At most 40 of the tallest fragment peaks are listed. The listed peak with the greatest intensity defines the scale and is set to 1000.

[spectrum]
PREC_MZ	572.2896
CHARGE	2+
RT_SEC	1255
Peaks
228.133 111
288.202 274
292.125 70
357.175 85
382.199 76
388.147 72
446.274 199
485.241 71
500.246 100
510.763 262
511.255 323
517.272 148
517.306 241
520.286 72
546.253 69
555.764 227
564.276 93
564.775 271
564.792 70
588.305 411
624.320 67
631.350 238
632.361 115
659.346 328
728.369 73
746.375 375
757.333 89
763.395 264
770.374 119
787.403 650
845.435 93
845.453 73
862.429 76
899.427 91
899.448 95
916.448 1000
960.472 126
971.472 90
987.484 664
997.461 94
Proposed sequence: (cam)-VAEQAANDLR
Confidence: probable
PTMs: carbamidomethylation on the N-terminus
Monoisotopic mass: 1142.5680 Da
Mass error: -2.9 ppm
Explained intensity: 51%
Observed mass: 1142.565 Da
Assignments: 228.133 b2, 288.202 y2, 357.175 b3, 485.241 b4, 500.246 y4-NH3, 517.272 y4, 588.305 y5, 659.346 y6, 770.374 y7-NH3, 787.403 y7, 899.427 y8-NH3, 916.448 y8, 987.484 y9

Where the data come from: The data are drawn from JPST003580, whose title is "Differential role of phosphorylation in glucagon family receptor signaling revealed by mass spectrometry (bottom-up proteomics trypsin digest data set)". Source species: Homo sapiens. Sample details: strain: FreeStyle 293-F; material: cells; treatment: glucagon (1-29); dose: 1 µM; time: 10 min. Cleavage enzyme: trypsin.